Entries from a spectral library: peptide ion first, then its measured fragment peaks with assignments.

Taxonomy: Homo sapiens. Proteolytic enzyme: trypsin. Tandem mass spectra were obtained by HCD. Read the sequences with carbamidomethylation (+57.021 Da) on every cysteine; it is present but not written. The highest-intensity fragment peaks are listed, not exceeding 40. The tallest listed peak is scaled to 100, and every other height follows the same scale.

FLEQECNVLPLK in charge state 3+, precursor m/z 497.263
102.056	17 <Imm-E>
111.045	17
113.060	23
116.017	16
120.081	54 <Imm-F>
129.055	32
129.066	11
129.102	19 <y1-H2O>
130.086	18 <y1-NH3>
131.071	23
133.043	26 <Imm-C(cam)>
133.086	15
143.071	6
147.021	8
147.113	37 <y1>
149.037	16
149.081	6
167.047	11
183.150	30 <int LP-CO>
186.124	6
211.144	26 <int LP>
223.074	8
233.165	46 <a2>
240.098	19 <int EQ-H2O>
241.083	9
258.108	13 <int EQ>
260.197	19 <y2>
261.159	24 <b2>
275.081	7 <int CN>
329.129	6
357.250	100 <y3>
369.141	6
390.203	11 <b3>
449.094	10
470.335	51 <y4>
481.162	11
518.263	11 <b4>
569.402	11 <y5>
647.309	12 <b5>
683.447	14 <y6>
Probability: 99%